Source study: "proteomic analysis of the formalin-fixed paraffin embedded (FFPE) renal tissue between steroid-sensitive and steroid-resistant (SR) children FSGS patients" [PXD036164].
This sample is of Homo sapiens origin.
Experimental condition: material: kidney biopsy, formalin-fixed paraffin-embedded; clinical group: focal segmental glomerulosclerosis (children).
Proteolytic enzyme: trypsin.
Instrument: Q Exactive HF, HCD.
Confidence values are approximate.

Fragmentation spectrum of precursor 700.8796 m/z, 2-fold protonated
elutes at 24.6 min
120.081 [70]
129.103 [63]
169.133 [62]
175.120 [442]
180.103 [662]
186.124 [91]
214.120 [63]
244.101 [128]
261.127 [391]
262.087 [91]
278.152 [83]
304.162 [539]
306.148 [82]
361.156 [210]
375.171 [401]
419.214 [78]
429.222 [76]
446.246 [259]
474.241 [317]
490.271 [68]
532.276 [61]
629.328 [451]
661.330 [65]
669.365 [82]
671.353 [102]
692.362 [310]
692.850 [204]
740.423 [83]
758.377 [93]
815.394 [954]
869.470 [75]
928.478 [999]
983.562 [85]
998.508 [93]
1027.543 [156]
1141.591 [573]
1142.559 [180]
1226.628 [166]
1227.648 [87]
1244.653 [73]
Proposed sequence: RIQ(deam)LVEEELDR
ID confidence: tentative
Annotation:
120.081 [70] = none
129.103 [63] = none
169.133 [62] = none
175.120 [442] = y1+
180.103 [662] = none
186.124 [91] = none
214.120 [63] = none
244.101 [128] = none
261.127 [391] = none
262.087 [91] = none
278.152 [83] = none
304.162 [539] = none
306.148 [82] = none
361.156 [210] = none
375.171 [401] = none
419.214 [78] = none
429.222 [76] = none
446.246 [259] = none
474.241 [317] = none
490.271 [68] = none
532.276 [61] = y4+
629.328 [451] = none
661.330 [65] = none
669.365 [82] = none
671.353 [102] = none
692.362 [310] = precursor-NH3++
692.850 [204] = none
740.423 [83] = b6+
758.377 [93] = none
815.394 [954] = none
869.470 [75] = b7+
928.478 [999] = none
983.562 [85] = none
998.508 [93] = b8+
1027.543 [156] = none
1141.591 [573] = none
1142.559 [180] = none
1226.628 [166] = b10+
1227.648 [87] = none
1244.653 [73] = y10+